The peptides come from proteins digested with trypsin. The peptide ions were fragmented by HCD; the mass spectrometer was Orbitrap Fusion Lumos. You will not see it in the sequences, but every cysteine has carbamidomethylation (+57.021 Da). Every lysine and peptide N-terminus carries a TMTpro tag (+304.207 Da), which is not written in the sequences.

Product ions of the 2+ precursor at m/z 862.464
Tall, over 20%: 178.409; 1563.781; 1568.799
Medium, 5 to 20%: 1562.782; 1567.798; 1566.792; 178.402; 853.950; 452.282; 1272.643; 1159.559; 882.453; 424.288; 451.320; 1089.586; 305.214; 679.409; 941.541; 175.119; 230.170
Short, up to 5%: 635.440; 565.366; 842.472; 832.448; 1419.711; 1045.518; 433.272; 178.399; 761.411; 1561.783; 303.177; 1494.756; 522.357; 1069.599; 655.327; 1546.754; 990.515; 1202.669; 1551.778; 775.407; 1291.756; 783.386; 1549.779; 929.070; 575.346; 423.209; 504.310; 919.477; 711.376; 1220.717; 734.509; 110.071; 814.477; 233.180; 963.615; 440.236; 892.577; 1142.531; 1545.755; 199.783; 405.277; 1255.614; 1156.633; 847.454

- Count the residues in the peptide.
  Length: 11 residues.

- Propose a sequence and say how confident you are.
  FLNYVQSQHQR (0.99)

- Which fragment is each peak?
  175.119 y1 +R, 303.177 y2 +Q, 440.236 y3 +H, 655.327 y5 +SQ, 783.386 y6 +Q, 882.453 y7 +V, 1045.518 y8 +Y, 1159.559 y9 +N, 1272.643 y10 +L, 452.282 b1 +F, 565.366 b2 +L, 679.409 b3 +N, 842.472 b4 +Y, 941.541 b5 +V, 1069.599 b6 +Q, 1156.633 b7 +S, 711.376 b9^2+ +QH, 775.407 b10^2+ +Q, 423.209 y3-NH3, 1142.531 y9-NH3, 1255.614 y10-NH3, 424.288 a1, 814.477 a4, 853.950 precursor-NH3^2+, 110.071 immonium H, 305.214 cleaved tag

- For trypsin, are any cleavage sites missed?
  It has none.

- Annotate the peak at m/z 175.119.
  m/z 175.119, ion y1, the last residue (R), charge 1+.